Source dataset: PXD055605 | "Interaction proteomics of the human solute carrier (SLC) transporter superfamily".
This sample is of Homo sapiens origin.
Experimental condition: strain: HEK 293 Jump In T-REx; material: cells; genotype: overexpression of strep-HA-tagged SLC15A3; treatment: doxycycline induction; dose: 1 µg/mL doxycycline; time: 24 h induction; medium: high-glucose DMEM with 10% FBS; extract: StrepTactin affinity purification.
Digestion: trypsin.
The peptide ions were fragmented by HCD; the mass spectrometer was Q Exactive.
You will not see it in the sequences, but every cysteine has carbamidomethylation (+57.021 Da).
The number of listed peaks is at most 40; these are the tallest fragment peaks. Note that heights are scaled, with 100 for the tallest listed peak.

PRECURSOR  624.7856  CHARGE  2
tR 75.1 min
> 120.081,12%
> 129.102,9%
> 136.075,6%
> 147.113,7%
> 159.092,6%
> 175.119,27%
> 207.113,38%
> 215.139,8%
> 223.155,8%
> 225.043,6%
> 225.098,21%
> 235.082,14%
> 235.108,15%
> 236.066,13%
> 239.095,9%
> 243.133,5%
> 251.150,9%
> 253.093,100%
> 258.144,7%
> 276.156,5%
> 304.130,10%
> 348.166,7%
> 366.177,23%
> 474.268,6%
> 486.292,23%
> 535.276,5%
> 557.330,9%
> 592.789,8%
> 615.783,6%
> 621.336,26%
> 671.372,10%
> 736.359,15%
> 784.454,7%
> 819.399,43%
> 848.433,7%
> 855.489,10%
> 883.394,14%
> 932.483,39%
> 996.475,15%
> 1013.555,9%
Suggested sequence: DHLM(ox)DFLADR
Reliability: 0.99
Lower-ranked matches: none close
PTMs: oxidation on M4
Matched intensity: 64%
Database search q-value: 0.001
From protein: Complement component 1 Q subcomponent-binding protein, mitochondrial (C1QBP, Q07021)
Position in protein: 237-246
Organism: Homo sapiens
Precursor neutral mass: 1247.557 Da
Order not shown by the fragments: D1-H2, L7-D9
Annotation:
> 120.081,12% [imm(F)]
> 129.102,9% [none]
> 136.075,6% [none]
> 147.113,7% [none]
> 159.092,6% [none]
> 175.119,27% [y1]
> 207.113,38% [none]
> 215.139,8% [none]
> 223.155,8% [int. HL-CO]
> 225.043,6% [none]
> 225.098,21% [a2]
> 235.082,14% [b2-H2O]
> 235.108,15% [none]
> 236.066,13% [none]
> 239.095,9% [none]
> 243.133,5% [none]
> 251.150,9% [int. HL]
> 253.093,100% [b2]
> 258.144,7% [none]
> 276.156,5% [none]
> 304.130,10% [none]
> 348.166,7% [b3-H2O]
> 366.177,23% [b3]
> 474.268,6% [y4]
> 486.292,23% [none]
> 535.276,5% [none]
> 557.330,9% [none]
> 592.789,8% [prec-CH4SO^2]
> 615.783,6% [prec-H2O^2]
> 621.336,26% [y5]
> 671.372,10% [none]
> 736.359,15% [y6]
> 784.454,7% [none]
> 819.399,43% [y7-CH4SO]
> 848.433,7% [none]
> 855.489,10% [none]
> 883.394,14% [y7]
> 932.483,39% [y8-CH4SO]
> 996.475,15% [y8]
> 1013.555,9% [none]